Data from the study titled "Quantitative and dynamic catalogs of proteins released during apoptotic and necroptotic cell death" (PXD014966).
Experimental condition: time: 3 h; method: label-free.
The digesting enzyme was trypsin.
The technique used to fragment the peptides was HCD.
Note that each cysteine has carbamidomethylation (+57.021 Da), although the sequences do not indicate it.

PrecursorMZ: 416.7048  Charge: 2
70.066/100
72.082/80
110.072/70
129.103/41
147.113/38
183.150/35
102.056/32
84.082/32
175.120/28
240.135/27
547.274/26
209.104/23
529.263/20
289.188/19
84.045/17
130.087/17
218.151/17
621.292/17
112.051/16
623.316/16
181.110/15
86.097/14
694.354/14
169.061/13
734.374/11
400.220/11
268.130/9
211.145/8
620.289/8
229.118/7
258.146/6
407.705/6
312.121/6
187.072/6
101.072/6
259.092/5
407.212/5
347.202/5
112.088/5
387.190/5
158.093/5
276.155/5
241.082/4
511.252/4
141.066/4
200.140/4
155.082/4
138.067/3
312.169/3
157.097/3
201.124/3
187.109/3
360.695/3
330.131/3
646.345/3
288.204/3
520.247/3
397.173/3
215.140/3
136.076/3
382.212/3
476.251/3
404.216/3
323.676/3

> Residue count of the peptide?
Residues: 8.

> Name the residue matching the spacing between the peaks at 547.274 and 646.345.
Between the peaks lies a gap of 99.071, matching valine (V), for which the residue mass is 99.068.

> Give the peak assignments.
y1: 147.113
y2: 218.151
y3: 289.188
y5: 547.274
y6: 646.345
y6(2+): 323.676
b2: 187.072
y1-H2O: 129.103
y1-NH3: 130.087
y2-H2O: 200.140
y2-NH3: 201.124
y4-H2O: 400.220
y5-H2O: 529.263
b2-H2O: 169.061
b3-H2O: 268.130
b4-H2O: 397.173
a1: 102.056
a3: 258.146
p-H2O(2+): 407.705
internal-EEA-H2O: 312.121
internal-EEA: 330.131
Imm-V: 72.082
Imm-E-H2O: 84.045
Imm-K-NH3: 84.082

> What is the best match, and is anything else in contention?
EGVEEAAK 0.99